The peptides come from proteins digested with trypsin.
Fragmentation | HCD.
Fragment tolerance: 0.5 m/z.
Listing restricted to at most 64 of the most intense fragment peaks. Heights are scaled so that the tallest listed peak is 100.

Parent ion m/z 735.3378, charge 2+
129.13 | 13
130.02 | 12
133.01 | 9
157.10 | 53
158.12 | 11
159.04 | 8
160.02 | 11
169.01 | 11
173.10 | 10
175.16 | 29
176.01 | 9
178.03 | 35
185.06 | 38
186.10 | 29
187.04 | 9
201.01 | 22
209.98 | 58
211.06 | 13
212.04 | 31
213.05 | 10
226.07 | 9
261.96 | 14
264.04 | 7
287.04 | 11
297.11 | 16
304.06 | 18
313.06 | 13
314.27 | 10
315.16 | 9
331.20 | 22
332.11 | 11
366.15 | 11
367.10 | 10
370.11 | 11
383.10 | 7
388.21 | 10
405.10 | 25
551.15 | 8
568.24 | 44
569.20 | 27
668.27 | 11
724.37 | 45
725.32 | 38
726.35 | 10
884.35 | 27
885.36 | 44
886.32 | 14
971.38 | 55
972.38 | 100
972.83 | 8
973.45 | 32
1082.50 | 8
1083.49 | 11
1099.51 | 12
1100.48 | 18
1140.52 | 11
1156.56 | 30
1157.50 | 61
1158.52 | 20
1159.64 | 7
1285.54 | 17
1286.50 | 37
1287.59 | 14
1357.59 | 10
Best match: LAEGQSC(cam)GVYTER (confident, 99%)
Precursor mass error: -0.4 ppm | Explained intensity: 37% | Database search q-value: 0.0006 | Observed mass: 1468.661 Da | Termini: one end was not made by the enzyme
Ion assignments:
- y(1), 175.16
- y(2), 304.06
- y(3), 405.10
- y(4), 568.24
- y(6), 724.37
- y(7), 884.35
- y(8), 971.38
- y(9), 1099.51
- y(10), 1156.56
- y(11), 1285.54
- b(2), 185.06
- y(2)-NH3, 287.04
- y(3)-NH3, 388.21
- y(4)-NH3, 551.15
- y(9)-NH3, 1082.50
- b(3)-NH3, 297.11
- b(9)-NH3, 885.36
- a(2) or y(1)-H2O, 157.10
- b(9)-NH3 13C, 886.32